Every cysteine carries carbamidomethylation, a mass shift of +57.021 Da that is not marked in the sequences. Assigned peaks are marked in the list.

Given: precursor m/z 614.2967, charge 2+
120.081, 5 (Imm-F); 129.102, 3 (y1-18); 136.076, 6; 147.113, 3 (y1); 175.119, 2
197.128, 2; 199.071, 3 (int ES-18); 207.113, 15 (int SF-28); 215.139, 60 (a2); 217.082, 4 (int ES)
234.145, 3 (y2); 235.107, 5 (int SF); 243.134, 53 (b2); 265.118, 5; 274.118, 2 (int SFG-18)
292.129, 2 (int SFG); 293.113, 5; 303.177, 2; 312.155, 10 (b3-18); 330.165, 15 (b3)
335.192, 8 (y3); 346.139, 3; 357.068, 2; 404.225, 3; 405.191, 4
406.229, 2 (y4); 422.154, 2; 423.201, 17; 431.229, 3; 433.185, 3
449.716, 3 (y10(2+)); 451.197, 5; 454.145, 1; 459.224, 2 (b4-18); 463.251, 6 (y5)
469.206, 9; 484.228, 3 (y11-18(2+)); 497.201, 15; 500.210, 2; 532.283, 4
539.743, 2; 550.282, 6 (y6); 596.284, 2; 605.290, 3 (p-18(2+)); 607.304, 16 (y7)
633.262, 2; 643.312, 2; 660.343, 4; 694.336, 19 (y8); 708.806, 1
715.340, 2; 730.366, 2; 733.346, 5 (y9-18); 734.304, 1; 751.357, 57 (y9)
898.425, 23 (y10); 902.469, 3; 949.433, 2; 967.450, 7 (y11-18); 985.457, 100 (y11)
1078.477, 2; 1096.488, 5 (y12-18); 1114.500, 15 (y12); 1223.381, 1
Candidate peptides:
1. IESFGSGSGATSK, almost certain, 99%
PTMs: none; Monoisotopic mass: 1226.5779 Da; Matched intensity: 80%; Bond coverage: 12 of 12; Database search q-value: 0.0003; Organism: Candida albicans; Residues the ladder does not order: none

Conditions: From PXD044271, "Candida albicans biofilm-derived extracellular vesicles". Source species: Candida albicans. The sample: strain: SC5314; material: biofilm-derived extracellular vesicles; medium: RPMI 1640 with HEPES; time: 48 h biofilm growth. Digestion protease: trypsin. Instrument: Q Exactive HF.